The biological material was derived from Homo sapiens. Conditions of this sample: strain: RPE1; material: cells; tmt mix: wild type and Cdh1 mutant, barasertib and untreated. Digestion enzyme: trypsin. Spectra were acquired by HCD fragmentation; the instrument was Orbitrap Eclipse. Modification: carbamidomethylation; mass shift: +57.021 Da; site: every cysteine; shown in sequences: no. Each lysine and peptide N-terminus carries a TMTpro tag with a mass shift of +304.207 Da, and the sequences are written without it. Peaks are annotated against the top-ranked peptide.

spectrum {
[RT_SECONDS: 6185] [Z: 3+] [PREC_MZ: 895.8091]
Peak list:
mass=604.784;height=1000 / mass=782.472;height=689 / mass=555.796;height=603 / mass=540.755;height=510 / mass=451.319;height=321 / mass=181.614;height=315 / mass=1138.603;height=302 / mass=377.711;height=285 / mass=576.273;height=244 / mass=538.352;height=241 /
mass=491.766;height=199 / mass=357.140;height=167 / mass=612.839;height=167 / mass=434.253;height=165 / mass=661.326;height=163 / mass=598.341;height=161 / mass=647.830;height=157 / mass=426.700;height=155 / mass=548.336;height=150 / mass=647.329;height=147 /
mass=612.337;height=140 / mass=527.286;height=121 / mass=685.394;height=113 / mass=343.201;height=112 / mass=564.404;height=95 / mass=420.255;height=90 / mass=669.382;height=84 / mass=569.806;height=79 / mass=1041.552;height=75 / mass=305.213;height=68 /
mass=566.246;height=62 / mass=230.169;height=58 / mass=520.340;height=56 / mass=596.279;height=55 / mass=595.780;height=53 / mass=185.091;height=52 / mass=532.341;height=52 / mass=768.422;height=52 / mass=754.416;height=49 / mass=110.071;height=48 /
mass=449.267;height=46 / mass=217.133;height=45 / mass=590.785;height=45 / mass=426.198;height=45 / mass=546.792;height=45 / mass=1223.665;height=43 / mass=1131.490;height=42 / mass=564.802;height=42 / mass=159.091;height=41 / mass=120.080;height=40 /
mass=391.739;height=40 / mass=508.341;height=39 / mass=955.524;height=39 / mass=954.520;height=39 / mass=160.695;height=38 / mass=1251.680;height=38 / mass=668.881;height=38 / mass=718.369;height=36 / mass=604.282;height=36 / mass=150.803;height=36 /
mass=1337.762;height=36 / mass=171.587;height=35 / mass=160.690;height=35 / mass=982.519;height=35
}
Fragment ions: imm(H) (110.071) | imm(F) (120.080) | internal PS (185.091) | intact tag (305.213) | b4++ (343.201) | internal PSGD (357.140) | b5-H3PO4++ (377.711) | y4++ (391.739) | b5++ (426.700) | b6-H3PO4++ (434.253) | b2 (449.267) | y1 (451.319) | b7-H3PO4++ (491.766) | a3 (520.340) | b8-H3PO4++ (527.286) | y2 (538.352) | b7++ (540.755) | b3 (548.336) | b9-H3PO4++ (555.796) | y8++ (569.806) | b8++ (576.273) | b9-H2O++ (595.780) | b9-H2O++ isotope (596.279) | b9++ (604.784) | b10-H3PO4++ (612.337) | b10-H3PO4++ isotope (612.839) | b10++ (661.326) | b11-H3PO4++ (668.881) | b4 (685.394) | b5-H3PO4 (754.416) | y4 (782.472) | y6 (954.520) | y6 isotope (955.524) | b7-H3PO4 (982.519) | y7 (1041.552) | y8 (1138.603) | b10-H3PO4 (1223.665) | y9 (1251.680)
Interpretation: GSVHS[Phospho]LDAGLLLPSGDPFSK
Est. probability: 99%
Mods: phosphorylation on S5
Calculated monoisotopic mass: 2684.4072 Da
Error: -0.6 ppm
Cleavages seen: 15 of 19
Source protein: Rab GTPase-binding effector protein 1 (RABEP1, Q15276)
Residues: 373-392
Species: Homo sapiens
Neutral mass: 2684.405 Da
Residues the ladder does not order: G1-S2, L6-D7, G15-D16, P17-F18